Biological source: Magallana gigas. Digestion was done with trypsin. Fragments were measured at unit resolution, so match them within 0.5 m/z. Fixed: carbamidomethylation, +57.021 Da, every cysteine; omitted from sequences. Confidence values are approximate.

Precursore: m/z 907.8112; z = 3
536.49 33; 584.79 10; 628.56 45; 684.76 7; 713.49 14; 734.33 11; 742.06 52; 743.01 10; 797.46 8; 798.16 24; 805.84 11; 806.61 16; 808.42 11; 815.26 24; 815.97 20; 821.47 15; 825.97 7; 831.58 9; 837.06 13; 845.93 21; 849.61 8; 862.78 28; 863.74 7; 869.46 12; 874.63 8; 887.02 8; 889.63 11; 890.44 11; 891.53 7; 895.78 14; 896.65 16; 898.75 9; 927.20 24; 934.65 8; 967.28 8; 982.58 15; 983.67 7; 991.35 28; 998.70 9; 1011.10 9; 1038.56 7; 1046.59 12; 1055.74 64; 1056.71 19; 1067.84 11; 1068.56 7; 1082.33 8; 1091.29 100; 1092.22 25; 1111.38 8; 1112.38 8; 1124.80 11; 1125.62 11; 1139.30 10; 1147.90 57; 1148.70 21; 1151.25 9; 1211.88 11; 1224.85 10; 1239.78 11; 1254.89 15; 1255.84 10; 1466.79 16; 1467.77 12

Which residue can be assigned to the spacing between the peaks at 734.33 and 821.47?
The distance between the peaks is 87.14, which fits the residue mass of serine (S), 87.03.

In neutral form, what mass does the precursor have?
2720.412 Da; that is (m/z − 1.00728) times 3.

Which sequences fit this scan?
1. VSLQLAEQELQGGISPHISPFTDVR (99%)

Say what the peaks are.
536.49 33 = y9++; 584.79 10 = y10++; 628.56 45 = y11++; 684.76 7 = y12++; 713.49 14 = y13++ or a7+; 734.33 11 = y6+; 742.06 52 = y14++; 743.01 10 = n/a; 797.46 8 = n/a; 798.16 24 = n/a; 805.84 11 = y15++; 806.61 16 = n/a; 808.42 11 = y22+++; 815.26 24 = n/a; 815.97 20 = n/a; 821.47 15 = y7+; 825.97 7 = b16++; 831.58 9 = n/a; 837.06 13 = n/a; 845.93 21 = y23+++; 849.61 8 = n/a; 862.78 28 = y16++; 863.74 7 = n/a; 869.46 12 = b8+; 874.63 8 = n/a; 887.02 8 = n/a; 889.63 11 = n/a; 890.44 11 = n/a; 891.53 7 = n/a; 895.78 14 = n/a; 896.65 16 = n/a; 898.75 9 = n/a; 927.20 24 = y17++; 934.65 8 = y8+; 967.28 8 = n/a; 982.58 15 = n/a; 983.67 7 = n/a; 991.35 28 = y18++; 998.70 9 = b9+; 1011.10 9 = n/a; 1038.56 7 = n/a; 1046.59 12 = n/a; 1055.74 64 = y19++; 1056.71 19 = n/a; 1067.84 11 = n/a; 1068.56 7 = n/a; 1082.33 8 = n/a; 1091.29 100 = y20++; 1092.22 25 = n/a; 1111.38 8 = b10+; 1112.38 8 = n/a; 1124.80 11 = n/a; 1125.62 11 = n/a; 1139.30 10 = n/a; 1147.90 57 = y21++; 1148.70 21 = n/a; 1151.25 9 = n/a; 1211.88 11 = y22++; 1224.85 10 = b23++; 1239.78 11 = b11+; 1254.89 15 = n/a; 1255.84 10 = n/a; 1466.79 16 = b14+; 1467.77 12 = b14+ M+1

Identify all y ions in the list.
y6, y7, y8, y9, y10, y11, y12, y14, y15, y16, y17, y18, y19, y20, y21, y22 and y23.

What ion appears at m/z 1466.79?
m/z 1466.79 is assigned as b14+, that is, the first 14 residues (VSLQLAEQELQGGI), charge 1+.

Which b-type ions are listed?
b8, b9, b10, b11, b14, b16 and b23.